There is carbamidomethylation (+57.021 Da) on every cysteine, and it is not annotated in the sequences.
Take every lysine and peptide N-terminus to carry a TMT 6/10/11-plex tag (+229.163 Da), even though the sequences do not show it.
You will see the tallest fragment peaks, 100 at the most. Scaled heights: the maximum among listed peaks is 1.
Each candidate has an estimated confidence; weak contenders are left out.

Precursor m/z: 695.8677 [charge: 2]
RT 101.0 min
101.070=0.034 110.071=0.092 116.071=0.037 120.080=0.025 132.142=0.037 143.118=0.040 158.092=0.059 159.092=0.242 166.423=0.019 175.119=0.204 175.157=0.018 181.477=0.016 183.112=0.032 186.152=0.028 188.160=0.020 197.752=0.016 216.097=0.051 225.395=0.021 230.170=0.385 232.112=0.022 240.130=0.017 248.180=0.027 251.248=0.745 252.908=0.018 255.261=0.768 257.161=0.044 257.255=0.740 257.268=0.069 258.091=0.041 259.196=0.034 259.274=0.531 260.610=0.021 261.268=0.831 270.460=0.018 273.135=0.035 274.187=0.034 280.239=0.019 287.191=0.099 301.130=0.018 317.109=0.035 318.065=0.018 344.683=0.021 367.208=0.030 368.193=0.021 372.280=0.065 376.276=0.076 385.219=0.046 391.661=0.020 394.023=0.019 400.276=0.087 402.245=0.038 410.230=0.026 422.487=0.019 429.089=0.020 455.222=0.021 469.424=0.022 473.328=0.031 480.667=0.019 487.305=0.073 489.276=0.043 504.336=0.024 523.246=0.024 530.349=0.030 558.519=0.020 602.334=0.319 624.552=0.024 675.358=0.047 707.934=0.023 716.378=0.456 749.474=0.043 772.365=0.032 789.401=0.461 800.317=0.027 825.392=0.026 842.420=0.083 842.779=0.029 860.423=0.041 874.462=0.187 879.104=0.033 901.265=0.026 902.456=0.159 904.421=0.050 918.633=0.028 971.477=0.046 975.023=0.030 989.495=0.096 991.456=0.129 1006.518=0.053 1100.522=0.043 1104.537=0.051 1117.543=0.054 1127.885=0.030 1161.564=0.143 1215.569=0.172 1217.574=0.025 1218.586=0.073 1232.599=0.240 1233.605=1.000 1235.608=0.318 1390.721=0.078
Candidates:
* GLSDNWSQVR (prob. 0.99)
PTMs: only the fixed ones; Intensity explained: 34%; Cleavages seen: 9 of 9; Organism: Mytilus galloprovincialis; Measured neutral mass: 1389.721 Da; Order not fixed by the main ion series: none
Marked peaks: y6 at 789.401; b5 at 716.378; intact tag at 230.170; b4 at 602.334; Imm-W at 159.092; y1 at 175.119; a6 at 874.462; b6 at 902.456; y8 at 991.456; b1 at 287.191; b7 at 989.495; b2 at 400.276; precursor at 1390.721; b3 at 487.305; a2 at 372.280; y1-NH3 at 158.092; b8 at 1117.543; y9 at 1104.537; y7 at 904.421; y5 at 675.358; b7-H2O at 971.477; y3-NH3 at 385.219; y2-NH3 at 257.161; y4 at 489.276; b8-NH3 at 1100.522; y3 at 402.245; internal SDN at 317.109; a1 at 259.196; y2 at 274.187; Imm-Q at 101.070; y6-NH3 at 772.365

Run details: Sample source (organism): Mytilus galloprovincialis. The peptides come from proteins digested with trypsin. Run on LTQ Orbitrap Elite.